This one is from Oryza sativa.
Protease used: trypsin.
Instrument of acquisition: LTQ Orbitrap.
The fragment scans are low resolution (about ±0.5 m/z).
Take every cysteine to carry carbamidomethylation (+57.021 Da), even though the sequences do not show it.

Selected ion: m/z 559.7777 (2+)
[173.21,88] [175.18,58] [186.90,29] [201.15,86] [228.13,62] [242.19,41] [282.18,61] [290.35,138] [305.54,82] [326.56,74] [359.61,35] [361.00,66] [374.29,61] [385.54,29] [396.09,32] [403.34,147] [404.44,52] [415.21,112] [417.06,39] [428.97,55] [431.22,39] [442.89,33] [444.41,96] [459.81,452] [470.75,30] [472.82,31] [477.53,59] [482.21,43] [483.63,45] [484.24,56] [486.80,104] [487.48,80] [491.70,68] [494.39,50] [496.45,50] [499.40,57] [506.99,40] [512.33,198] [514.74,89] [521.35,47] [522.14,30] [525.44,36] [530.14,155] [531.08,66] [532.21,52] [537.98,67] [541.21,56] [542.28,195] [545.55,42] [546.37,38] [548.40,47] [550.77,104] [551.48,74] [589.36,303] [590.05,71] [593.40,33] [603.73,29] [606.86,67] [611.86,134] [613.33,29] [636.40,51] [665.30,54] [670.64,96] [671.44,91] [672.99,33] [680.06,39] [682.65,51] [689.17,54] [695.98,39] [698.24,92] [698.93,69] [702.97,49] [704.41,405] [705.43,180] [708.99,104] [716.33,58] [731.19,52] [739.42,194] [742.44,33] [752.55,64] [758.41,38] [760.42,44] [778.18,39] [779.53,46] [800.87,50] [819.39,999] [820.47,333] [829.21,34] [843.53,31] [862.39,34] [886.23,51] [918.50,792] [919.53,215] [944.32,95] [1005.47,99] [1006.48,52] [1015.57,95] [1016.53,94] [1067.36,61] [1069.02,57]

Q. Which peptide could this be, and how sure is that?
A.
1. LSVDDWIDR 99%

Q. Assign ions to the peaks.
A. 173.21 (a2), 175.18 (y1), 201.15 (b2), 282.18 (b3-18), 290.35 (y2), 403.34 (y3), 404.44 (y3 isotope), 415.21 (b4), 459.81 (y7^2+), 512.33 (b5-18), 530.14 (b5), 531.08 (b5 isotope), 550.77 (precursor-18^2+), 589.36 (y4), 704.41 (y5), 705.43 (y5 isotope), 716.33 (b6), 819.39 (y6), 820.47 (y6 isotope), 918.50 (y7), 919.53 (y7 isotope), 944.32 (b8), 1005.47 (y8), 1006.48 (y8 isotope)

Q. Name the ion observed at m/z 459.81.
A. The peak at m/z 459.81 belongs to y7^2+, i.e. the last 7 residues (VDDWIDR), charge 2+.

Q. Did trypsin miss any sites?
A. No missed sites.

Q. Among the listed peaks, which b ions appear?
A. b2, b4, b5, b6 and b8.

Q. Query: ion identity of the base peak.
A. m/z 819.39 = y6; the last 6 residues (DDWIDR), charge 1+.